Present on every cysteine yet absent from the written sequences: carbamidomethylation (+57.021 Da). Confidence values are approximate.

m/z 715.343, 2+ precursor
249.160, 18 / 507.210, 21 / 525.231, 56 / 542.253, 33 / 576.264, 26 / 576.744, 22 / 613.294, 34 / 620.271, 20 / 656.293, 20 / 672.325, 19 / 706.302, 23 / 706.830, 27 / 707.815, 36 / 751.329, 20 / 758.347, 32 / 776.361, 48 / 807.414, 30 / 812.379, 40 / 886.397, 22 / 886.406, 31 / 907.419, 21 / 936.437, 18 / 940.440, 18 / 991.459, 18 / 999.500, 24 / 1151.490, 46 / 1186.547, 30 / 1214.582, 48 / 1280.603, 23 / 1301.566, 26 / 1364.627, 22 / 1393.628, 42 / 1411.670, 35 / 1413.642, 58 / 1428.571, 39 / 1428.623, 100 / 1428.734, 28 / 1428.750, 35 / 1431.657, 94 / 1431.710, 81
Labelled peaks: parent-17^2+ 706.830, b6 751.329, y7 807.414, y8 936.437, y10 1186.547, y11 1301.566
Candidates, best first:
  KDSYEQFTAQGR (confidence 90%)
Modified residues: none
Explained intensity: 11%
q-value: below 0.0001
Residues the ladder does not order: S3-Y4, F7-R12

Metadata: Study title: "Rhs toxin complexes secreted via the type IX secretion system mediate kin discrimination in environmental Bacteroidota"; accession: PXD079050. Organism(s): Chryseobacterium nematophagum. The sample: material: culture supernatant (secreted proteins); time: overnight culture; extract: TCA precipitation. Protein cleavage by trypsin. Run on timsTOF HT.